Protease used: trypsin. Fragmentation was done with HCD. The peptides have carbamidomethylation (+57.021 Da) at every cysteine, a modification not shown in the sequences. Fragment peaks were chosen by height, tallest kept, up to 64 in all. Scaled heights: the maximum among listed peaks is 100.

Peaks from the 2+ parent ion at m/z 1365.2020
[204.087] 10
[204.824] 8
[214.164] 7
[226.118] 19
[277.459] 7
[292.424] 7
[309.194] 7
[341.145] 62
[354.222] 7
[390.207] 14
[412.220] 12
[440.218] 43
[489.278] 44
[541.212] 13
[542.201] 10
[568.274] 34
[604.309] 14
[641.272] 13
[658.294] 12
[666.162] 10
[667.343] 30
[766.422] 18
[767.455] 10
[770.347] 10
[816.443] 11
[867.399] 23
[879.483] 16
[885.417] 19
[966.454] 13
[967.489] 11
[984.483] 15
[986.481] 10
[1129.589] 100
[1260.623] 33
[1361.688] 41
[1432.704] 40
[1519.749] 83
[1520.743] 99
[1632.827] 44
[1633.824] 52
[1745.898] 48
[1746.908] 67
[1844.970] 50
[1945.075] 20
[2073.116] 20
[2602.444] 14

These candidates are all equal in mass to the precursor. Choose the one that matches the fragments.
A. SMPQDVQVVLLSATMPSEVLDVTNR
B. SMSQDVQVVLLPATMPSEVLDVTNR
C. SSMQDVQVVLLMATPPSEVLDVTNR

Result: A, SMPQDVQVVLLSATMPSEVLDVTNR. Matches among the b and y ions: 15 for A, 8 for B and 5 for C.

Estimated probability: 99%
Fragment annotation: y3 (390.207); y4 (489.278); y5 (604.309); y7 (816.443); y10 (1129.589); y11 (1260.623); y12 (1361.688); y13 (1432.704); y14 (1519.749); y15 (1632.827); y16 (1745.898); y17 (1844.970); b6 (658.294); b8 (885.417); b9 (984.483); b5-18 (541.212); b5-17 (542.201); b6-17 (641.272); b8-18 (867.399); b9-18 (966.454); PQ internal (226.118); PQD internal (341.145); PQDVQ internal (568.274); PQDVQV internal (667.343); y14+i (1520.743); y15+i (1633.824); y16+i (1746.908)